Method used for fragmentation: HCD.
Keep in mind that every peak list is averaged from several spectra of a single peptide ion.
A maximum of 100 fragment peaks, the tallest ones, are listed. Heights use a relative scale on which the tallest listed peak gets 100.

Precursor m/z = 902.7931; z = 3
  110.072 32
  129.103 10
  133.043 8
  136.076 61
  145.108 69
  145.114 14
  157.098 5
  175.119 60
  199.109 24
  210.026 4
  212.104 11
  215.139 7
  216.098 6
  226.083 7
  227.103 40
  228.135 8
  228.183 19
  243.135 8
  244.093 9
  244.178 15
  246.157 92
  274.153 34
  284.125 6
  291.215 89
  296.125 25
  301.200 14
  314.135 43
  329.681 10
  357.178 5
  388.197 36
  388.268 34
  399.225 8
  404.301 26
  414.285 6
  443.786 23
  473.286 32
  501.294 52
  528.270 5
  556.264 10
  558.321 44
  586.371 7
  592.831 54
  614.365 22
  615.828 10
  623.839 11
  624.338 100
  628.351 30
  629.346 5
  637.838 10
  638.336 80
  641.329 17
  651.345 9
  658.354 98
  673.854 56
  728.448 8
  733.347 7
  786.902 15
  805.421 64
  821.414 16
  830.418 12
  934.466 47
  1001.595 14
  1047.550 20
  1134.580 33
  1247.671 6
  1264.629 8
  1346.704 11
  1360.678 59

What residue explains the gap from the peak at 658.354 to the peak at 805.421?
The spacing of 147.067 matches phenylalanine (F), whose residue mass is 147.068.

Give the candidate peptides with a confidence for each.
(itraq4)-ENLLK(itraq4)DNC(cam)APESIEFPVSEAR [confident, 99%]

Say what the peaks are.
imm. C(cam) (133.04), cleaved tag (145.11), y1 (175.12), int PE-28 (199.11), int IE-28 (215.14), int PE (227.10), int NL (228.14), int IE (243.14), y2 (246.16), b1 (274.15), int PES-18 (296.13), int PES (314.14), y6^2 (329.68), b2 (388.20), b5^2 (443.79), a3 (473.29), int PESIE (556.26), b7^2 (558.32), a4 (586.37), b4 (614.37), b8^2 (638.34), y6-17 (641.33), y6 (658.35), b9^2 (673.85), b11^2 (786.90), y7 (805.42), b12-18^2 (821.41), b12^2 (830.42), y8 (934.47), b6 (1001.60), y9 (1047.55), y10 (1134.58), b9 (1346.70), y12 (1360.68)